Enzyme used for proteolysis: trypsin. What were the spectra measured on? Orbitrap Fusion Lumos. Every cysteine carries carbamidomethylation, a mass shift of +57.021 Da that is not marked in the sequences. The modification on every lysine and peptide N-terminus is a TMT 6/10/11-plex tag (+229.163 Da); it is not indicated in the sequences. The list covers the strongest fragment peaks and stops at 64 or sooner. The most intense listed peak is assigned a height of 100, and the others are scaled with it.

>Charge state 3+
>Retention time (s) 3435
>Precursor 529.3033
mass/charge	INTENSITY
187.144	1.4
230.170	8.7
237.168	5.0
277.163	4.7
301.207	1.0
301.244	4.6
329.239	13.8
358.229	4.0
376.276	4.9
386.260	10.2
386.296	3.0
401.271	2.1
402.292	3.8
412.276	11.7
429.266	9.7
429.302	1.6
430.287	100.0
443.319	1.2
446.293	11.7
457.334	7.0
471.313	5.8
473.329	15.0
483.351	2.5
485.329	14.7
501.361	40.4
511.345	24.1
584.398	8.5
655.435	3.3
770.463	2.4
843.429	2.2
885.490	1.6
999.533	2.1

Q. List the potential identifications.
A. AGLLADDGGNPK (0.99)

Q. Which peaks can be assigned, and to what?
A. 473.329 y2; 230.170 whole tag; 584.398 b4; 471.313 b3; 237.168 y2^2; 376.276 y1; 358.229 b2; 655.435 b5; 770.463 b6; 999.533 b9; 885.490 b7; 443.319 a3; 301.207 b1

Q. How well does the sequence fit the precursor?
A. The calculated m/z is 529.3032, so the error is +0.2 ppm.